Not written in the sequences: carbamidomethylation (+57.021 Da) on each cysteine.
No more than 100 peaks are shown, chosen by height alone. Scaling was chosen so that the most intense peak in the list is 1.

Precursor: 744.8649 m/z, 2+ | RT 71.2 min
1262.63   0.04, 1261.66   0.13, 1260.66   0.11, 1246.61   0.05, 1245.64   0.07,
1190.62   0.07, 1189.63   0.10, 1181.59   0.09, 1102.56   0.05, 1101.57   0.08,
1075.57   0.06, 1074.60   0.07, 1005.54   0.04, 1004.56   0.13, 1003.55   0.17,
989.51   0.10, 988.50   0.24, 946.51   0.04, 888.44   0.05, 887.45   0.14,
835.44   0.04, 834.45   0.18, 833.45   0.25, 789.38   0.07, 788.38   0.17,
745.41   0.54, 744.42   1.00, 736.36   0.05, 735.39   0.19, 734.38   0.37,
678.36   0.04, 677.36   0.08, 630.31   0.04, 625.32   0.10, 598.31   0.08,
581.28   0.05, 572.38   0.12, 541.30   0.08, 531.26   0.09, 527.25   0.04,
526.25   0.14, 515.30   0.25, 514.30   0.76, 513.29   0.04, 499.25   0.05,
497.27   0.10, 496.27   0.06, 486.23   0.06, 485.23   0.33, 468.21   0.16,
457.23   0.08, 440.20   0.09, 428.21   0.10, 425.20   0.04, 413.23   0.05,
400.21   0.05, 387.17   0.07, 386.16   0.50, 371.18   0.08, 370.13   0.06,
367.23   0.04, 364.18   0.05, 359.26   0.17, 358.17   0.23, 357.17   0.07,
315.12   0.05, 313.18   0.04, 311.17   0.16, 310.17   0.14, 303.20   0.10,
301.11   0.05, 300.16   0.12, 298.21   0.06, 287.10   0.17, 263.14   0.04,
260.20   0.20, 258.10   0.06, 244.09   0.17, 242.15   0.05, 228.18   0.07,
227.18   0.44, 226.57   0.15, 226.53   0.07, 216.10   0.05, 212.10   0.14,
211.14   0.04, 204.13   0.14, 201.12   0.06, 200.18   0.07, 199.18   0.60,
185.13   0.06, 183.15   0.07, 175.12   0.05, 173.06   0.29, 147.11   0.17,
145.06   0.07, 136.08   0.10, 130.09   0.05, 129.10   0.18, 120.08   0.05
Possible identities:
1. DGAGSLTVYVTDYK (0.99)
Elemental formula: C66H101N15O24
Source protein: Uncharacterized protein (Ferpe_1343, H9UD27)
Organism: Fervidobacterium pennivorans
Stretches of unproven order: D1-G2
Interpreted peaks:
173.06 → b2
988.50 → y8
129.10 → y1-H2O
244.09 → b3
147.11 → y1
788.38 → y6
310.17 → y2
887.45 → y7
526.25 → y4
136.08 → imm. Y
989.51 → y8 M+1
625.32 → y5
1101.57 → y9
1245.64 → y11
789.38 → y6 M+1
145.06 → a2
370.13 → b5-H2O
216.10 → a3
130.09 → y1-NH3
301.11 → b4
1102.56 → y9 M+1
527.25 → y4 M+1
425.20 → y3

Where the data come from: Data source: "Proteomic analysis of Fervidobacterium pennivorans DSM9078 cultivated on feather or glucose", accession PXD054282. The analysed material came from Fervidobacterium pennivorans DSM 9078. Recorded for this sample: strain: DSM 9078; genome: CP003260. The enzyme used for digestion was trypsin. The instrument was Orbitrap Exploris 480.